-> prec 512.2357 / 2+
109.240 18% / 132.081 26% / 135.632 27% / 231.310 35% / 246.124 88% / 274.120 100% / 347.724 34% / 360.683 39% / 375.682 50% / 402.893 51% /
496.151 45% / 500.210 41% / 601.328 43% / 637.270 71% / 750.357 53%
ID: SWIHSHQ[Deamidated]GA (confidence 0.80)
Peak annotations: 246.124: a2; 274.120: b2; 375.682: y7^2+; 500.210: y5; 637.270: y6; 750.357: y7

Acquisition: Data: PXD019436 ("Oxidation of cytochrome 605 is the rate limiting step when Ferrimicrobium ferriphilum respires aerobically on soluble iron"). Taxon: Ferrimicrobium acidiphilum DSM 19497. The study asks which respiratory proteins let the acidophilic actinobacterium Ferrimicrobium acidiphilum oxidise extracellular ferrous iron, combining in situ absorbance kinetics on intact cells with genomic and proteomic analysis. For the proteome, a single cell pellet was digested and fractionated offline into 12 fractions, each analysed by LC-MS/MS. Sample conditions: strain: DSM 19497; material: cells. Enzyme used for proteolysis: trypsin. Which instrument and fragmentation? Orbitrap Fusion and HCD.